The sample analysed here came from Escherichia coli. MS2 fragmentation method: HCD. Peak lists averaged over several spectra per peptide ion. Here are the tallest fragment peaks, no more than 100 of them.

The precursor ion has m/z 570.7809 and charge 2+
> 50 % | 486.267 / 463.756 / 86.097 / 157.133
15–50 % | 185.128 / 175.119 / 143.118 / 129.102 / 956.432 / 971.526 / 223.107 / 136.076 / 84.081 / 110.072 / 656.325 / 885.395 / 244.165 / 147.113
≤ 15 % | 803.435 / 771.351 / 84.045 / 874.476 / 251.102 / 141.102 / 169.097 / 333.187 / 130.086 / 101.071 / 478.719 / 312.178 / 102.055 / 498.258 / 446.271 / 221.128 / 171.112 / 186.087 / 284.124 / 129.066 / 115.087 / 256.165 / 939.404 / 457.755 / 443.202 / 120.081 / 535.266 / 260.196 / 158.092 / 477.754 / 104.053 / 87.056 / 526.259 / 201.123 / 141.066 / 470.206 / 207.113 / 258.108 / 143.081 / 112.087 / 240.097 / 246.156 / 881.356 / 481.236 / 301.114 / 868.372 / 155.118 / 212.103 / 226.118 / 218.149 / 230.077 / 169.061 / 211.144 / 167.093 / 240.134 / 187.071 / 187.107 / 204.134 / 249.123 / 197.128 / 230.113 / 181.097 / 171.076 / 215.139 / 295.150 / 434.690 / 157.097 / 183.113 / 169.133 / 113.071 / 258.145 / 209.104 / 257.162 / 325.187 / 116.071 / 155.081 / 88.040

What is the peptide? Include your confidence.
ALANDSAWHR 99%

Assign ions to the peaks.
86.10 = Imm-L/I, 87.06 = Imm-N, 88.04 = Imm-D, 110.07 = Imm-H, 112.09 = Imm-R-NH3, 157.13 = a2, 158.09 = y1-NH3, 175.12 = y1, 185.13 = b2, 256.17 = b3, 295.15 = y2-NH3, 301.11 = int. AND, 312.18 = y2, 434.69 = y7-NH3++, 443.20 = y7++, 470.21 = y8-NH3++, 478.72 = y8++, 498.26 = y3, 526.26 = y9-H2O++, 535.27 = y9++, 656.33 = y5, 771.35 = y6, 868.37 = y7-NH3, 885.40 = y7, 939.40 = y8-NH3, 956.43 = y8

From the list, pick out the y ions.
y1, y2, y3, y5, y6, y7, y8 and y9.